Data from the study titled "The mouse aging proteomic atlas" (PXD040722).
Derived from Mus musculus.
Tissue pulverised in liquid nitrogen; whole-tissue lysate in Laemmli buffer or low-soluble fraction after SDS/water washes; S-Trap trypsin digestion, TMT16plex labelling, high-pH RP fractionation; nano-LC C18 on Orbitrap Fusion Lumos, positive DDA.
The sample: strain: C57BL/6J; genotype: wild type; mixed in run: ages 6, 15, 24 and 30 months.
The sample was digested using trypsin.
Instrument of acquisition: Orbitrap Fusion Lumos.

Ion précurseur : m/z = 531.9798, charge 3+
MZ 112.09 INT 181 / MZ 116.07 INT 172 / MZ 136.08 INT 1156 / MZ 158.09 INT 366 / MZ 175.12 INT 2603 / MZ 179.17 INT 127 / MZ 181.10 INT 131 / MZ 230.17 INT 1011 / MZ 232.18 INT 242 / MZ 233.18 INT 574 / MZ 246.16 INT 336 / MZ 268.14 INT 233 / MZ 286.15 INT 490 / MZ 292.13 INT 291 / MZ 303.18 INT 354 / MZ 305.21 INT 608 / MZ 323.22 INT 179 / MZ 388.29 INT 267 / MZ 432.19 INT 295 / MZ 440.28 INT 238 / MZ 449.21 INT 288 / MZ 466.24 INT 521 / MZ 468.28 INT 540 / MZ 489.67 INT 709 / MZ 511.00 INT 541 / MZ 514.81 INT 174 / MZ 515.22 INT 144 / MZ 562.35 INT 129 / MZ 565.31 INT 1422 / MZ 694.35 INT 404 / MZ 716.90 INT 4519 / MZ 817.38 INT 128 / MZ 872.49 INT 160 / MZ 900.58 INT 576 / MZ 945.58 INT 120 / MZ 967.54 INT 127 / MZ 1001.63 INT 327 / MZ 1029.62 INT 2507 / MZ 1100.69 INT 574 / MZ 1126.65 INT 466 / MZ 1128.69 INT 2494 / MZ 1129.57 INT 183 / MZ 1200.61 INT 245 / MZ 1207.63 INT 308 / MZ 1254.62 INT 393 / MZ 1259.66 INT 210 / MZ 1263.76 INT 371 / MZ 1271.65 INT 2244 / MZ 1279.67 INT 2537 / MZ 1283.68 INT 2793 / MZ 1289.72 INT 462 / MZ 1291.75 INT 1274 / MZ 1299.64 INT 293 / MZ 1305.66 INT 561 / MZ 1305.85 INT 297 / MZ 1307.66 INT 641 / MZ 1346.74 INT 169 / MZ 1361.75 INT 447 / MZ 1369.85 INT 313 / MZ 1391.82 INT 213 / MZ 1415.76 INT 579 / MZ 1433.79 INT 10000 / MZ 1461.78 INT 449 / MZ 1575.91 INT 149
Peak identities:
  112.09 immonium R-17
  136.08 immonium Y
  158.09 y1-17
  175.12 y1
  286.15 y2-17
  303.18 y2
  305.21 cleaved tag
  440.28 a1
  449.21 y3-17
  466.24 y3
  468.28 b1
  565.31 y4
  694.35 y5
  900.58 b2
  1001.63 a3
  1029.62 b3
  1100.69 a4
  1126.65 y6
  1128.69 b4
  1263.76 a5
  1291.75 b5
Candidate peptides:
1. (tmtpro)-YK(tmtpro)EVYQR, probability 99%
PTMs: a TMTpro tag on the N-terminus and a TMTpro tag on K2; Theoretical neutral mass: 1592.9172 Da; Precursor error: +0.2 ppm; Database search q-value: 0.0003; Neutral mass: 1592.918 Da; Order not shown by the fragments: none